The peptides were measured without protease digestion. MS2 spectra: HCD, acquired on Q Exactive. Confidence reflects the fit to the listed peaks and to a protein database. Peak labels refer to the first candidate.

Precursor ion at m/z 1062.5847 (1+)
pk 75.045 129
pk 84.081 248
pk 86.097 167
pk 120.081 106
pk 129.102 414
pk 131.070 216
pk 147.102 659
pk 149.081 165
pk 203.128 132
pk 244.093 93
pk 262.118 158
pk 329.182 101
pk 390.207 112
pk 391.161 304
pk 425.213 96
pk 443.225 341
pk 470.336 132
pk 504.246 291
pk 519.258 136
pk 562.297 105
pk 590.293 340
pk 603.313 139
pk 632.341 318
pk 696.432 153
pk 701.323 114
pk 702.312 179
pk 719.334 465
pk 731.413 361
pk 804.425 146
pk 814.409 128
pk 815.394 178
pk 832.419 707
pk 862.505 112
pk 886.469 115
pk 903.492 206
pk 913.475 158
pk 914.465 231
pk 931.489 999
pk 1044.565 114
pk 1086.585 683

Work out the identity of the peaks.
862.505 y7, 329.182 b3, 443.225 b4, 590.293 b5, 719.334 b6, 832.419 b7, 931.489 b8, 425.213 b4-H2O, 701.323 b6-H2O, 702.312 b6-NH3, 814.409 b7-H2O, 815.394 b7-NH3, 913.475 b8-H2O, 914.465 b8-NH3, 562.297 a5, 804.425 a7, 903.492 a8, 1044.565 precursor-H2O, 262.118 int. NF, 391.161 int. NFE, 504.246 int. NFEL, 519.258 int. EKNF, 84.081 imm K-NH3, 86.097 imm L/I, 120.081 imm F

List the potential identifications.
1. AEKNFELVI - confident

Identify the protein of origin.
Multifunctional protein CAD (CAD, P27708), residues 1385 to 1393.